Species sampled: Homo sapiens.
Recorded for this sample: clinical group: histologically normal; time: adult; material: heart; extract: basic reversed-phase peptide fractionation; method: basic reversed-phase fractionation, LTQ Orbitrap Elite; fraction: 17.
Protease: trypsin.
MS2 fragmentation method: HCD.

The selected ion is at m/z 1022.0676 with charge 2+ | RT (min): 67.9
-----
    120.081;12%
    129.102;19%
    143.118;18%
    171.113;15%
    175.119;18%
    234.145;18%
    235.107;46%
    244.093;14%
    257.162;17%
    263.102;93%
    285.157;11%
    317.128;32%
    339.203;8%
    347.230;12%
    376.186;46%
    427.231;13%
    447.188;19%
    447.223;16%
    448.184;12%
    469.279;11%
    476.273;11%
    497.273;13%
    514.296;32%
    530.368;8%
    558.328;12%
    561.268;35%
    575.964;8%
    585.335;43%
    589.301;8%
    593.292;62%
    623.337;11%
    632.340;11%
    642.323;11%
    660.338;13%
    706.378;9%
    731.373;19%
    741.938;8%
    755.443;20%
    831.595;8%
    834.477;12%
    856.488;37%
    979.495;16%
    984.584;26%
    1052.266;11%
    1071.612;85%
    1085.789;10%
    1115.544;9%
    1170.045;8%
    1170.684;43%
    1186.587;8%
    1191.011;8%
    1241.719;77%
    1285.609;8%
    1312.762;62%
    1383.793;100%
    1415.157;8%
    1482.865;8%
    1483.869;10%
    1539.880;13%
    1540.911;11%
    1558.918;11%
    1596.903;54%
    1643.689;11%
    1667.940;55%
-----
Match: DFLAGGVAAAVSKTAVAPIER - 0.99
Modified residues: none; Calculated monoisotopic mass: 2042.1160 Da; Taxon: Homo sapiens; Measured neutral mass: 2042.121 Da
Marked peaks: immonium F 120.081, VA-28 internal 143.118, VA internal 171.113, y1 175.119, a2 235.107, b2 263.102, AGGV internal 285.157, AVAP internal 339.203, b3 376.186, b4 447.223, y4-17 497.273, y4 514.296, b6 561.268, y5 585.335, a7 632.340, b7-18 642.323, b7 660.338, b8 731.373, y15^2+ 741.938, y7 755.443, y18^2+ 834.477, y8 856.488, y9 984.584, y10 1071.612, y11 1170.684, y12 1241.719, y13 1312.762, y14 1383.793, y15 1482.865, y15 isotope 1483.869, y16 1539.880, y17 1596.903, y18 1667.940